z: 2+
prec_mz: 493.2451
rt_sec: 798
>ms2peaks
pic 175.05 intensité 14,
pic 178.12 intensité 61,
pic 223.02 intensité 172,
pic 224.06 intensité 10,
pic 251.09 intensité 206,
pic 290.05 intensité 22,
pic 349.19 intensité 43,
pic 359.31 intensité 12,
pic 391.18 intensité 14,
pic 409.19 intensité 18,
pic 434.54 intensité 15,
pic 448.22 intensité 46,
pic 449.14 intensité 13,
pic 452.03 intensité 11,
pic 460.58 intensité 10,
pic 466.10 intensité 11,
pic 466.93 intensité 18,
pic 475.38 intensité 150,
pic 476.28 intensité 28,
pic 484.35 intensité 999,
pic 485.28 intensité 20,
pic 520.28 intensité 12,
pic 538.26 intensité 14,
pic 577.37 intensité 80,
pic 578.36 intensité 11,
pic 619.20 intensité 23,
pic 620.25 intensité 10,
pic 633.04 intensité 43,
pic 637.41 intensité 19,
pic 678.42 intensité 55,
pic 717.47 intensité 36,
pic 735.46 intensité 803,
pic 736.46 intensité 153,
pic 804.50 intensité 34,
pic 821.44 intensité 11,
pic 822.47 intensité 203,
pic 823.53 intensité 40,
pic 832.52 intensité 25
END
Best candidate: YSGTEVTTK (99%)
Modifications: none
Molecular formula: C42H68N10O17
Calculated monoisotopic mass: 984.4764 Da
Explained intensity: 86%
Backbone bonds with an ion: 6 of 8
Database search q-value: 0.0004
Stretches of unproven order: T7-K9
Assigned peaks:
- 223.02: a2
- 251.09: b2
- 290.05: b3-H2O
- 349.19: y3
- 409.19: b4
- 448.22: y4
- 449.14: y4 M+1
- 484.35: precursor-H2O 2+
- 538.26: b5
- 577.37: y5
- 578.36: y5 M+1
- 619.20: b6-H2O
- 620.25: b6-H2O M+1
- 678.42: y6
- 717.47: y7-H2O
- 735.46: y7
- 736.46: y7 M+1
- 804.50: y8-H2O
- 822.47: y8
- 823.53: y8 M+1

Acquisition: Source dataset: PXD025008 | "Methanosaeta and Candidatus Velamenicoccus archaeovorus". The proteins were cleaved with trypsin. Instrument used: LTQ Orbitrap Velos. Fragmentation used: CID. Fragment m/z values are accurate only to about 0.5.